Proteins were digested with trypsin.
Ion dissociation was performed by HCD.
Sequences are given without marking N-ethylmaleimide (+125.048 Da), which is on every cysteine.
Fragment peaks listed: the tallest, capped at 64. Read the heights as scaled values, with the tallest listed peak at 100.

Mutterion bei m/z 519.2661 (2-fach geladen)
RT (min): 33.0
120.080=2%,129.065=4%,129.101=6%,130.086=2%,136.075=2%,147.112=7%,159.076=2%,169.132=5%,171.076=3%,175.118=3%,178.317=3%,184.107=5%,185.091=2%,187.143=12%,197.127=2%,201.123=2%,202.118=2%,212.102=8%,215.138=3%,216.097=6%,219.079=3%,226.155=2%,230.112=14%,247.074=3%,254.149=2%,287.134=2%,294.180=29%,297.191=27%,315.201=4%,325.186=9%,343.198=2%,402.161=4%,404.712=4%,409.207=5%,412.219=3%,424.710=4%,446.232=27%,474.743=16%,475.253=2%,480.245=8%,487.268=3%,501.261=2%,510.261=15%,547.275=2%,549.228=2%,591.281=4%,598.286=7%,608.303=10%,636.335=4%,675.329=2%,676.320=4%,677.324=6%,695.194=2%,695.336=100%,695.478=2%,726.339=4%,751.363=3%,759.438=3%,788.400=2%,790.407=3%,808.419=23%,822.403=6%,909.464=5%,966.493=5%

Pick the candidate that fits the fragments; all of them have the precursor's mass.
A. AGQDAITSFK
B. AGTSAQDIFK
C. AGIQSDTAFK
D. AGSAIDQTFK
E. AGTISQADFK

Option E.

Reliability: 99%
Peak assignments: y1 at 147.112, y2 at 294.180, y3 at 409.207, y4 at 480.245, y5 at 608.303, y6 at 695.336, y7 at 808.419, y7 2+ at 404.712, y8 at 909.464, y9 at 966.493, b2 at 129.065, b3 at 230.112, b4 at 343.198, y1-H2O at 129.101, y1-NH3 at 130.086, y5-NH3 at 591.281, y6-H2O at 677.324, y7-H2O at 790.407, y8-H2O 2+ at 446.232, y9-H2O 2+ at 474.743, b3-H2O at 212.102, b4-H2O at 325.186, b5-H2O at 412.219, b8-H2O at 726.339, a3 at 202.118, a4 at 315.201, prec-H2O 2+ at 510.261, internal GT at 159.076, internal TI-CO at 187.143, internal TI-H2O at 197.127, internal IS at 201.123, internal TI at 215.138, internal SQ at 216.097, internal SQA at 287.134, internal SQAD at 402.161, immonium F at 120.080